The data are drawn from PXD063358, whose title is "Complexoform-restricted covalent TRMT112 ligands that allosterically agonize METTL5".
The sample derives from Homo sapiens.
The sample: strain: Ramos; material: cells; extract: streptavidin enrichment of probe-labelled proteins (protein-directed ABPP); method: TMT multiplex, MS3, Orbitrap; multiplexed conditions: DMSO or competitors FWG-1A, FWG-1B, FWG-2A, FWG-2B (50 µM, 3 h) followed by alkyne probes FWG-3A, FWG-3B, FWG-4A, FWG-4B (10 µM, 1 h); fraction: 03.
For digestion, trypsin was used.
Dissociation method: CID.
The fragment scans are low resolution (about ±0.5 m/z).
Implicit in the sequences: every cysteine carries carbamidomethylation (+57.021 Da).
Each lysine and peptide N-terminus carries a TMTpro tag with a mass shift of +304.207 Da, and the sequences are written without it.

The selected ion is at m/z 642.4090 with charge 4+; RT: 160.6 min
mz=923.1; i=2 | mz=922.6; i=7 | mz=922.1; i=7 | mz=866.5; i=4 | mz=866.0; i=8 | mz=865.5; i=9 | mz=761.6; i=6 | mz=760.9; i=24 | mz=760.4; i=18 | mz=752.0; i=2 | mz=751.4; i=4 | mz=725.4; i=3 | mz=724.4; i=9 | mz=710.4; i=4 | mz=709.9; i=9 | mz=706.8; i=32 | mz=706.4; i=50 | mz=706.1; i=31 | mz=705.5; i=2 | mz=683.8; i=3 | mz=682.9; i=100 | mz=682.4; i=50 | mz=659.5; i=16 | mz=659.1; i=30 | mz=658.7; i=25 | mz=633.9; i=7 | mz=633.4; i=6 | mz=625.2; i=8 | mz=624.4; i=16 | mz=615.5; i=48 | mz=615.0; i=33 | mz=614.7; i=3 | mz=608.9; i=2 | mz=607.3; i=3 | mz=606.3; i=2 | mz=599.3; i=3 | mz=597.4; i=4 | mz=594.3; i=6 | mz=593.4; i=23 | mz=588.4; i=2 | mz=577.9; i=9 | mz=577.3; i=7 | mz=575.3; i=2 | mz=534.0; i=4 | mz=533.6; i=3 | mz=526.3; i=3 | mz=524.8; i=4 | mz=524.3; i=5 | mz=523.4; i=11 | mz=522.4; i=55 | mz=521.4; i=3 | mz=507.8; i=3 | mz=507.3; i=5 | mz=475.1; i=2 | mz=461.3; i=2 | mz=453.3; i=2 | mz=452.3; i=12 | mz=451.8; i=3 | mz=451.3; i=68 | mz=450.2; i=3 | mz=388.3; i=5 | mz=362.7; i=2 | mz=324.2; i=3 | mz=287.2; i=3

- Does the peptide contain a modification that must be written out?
  The answer is no.

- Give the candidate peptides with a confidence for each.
  1. LAKPLSSLTPLIMAAK, very high, 99%

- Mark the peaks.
  451.3 y1, 522.4 y2, 593.4 y3, 724.4 y4, 760.9 b9 2+, 865.5 b11 2+, 922.1 b12 2+, 706.4 y4-H2O, 523.4 y2 13C, 594.3 y3 13C, 725.4 y4 13C

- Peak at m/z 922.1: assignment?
  m/z 922.1 corresponds to b12 2+, i.e. the first 12 residues (LAKPLSSLTPLI), charge 2+.